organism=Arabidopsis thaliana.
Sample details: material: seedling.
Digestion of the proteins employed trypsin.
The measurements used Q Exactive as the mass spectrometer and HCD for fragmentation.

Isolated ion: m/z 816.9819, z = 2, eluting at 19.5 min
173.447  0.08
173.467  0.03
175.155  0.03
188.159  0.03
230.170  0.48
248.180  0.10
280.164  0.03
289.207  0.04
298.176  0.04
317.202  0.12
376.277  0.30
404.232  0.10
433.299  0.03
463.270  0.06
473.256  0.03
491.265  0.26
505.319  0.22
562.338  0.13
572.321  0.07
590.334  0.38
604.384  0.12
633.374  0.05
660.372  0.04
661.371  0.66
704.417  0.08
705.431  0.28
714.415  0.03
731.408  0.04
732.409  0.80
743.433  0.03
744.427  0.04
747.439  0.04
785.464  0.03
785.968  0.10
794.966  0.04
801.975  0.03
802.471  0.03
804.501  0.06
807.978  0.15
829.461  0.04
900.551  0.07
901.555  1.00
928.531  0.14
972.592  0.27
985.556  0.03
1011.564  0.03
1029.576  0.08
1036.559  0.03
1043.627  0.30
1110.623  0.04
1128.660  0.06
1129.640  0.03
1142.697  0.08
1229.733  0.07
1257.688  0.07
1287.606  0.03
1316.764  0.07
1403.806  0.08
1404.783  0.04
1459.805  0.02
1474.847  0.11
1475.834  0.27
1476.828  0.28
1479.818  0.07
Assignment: (tmt)-SSSVAAPVTVEK(tmt) (0.99)
Formula: C66[13C]8H127N15[15N]2O23
Theoretical neutral mass: 1631.9500 Da
Intensity explained: 78%
Bonds covered: 11 of 11
Measured neutral mass: 1631.949 Da
Order not shown by the fragments: none
Explained peaks:
y_1 376.28
y_2 505.32
y_3 604.38
y_4 705.43
y_5 804.50
y_6 901.56
y_7 972.59
y_8 1043.63
y_9 1142.70
y_10 1229.73
y_11 1316.76
b_1 317.20
b_2 404.23
b_3 491.27
b_4 590.33
b_5 661.37
b_6 732.41
b_7 829.46
b_8 928.53
b_9 1029.58
b_11 1257.69
b_3-18 473.26
b_4-18 572.32
b_9-18 1011.56
a_1 289.21
a_3 463.27
a_4 562.34
a_5 633.37
a_6 704.42
precursor-18^2 807.98
int(PVT-18) 280.16
int(PVT) 298.18
tag ion 230.17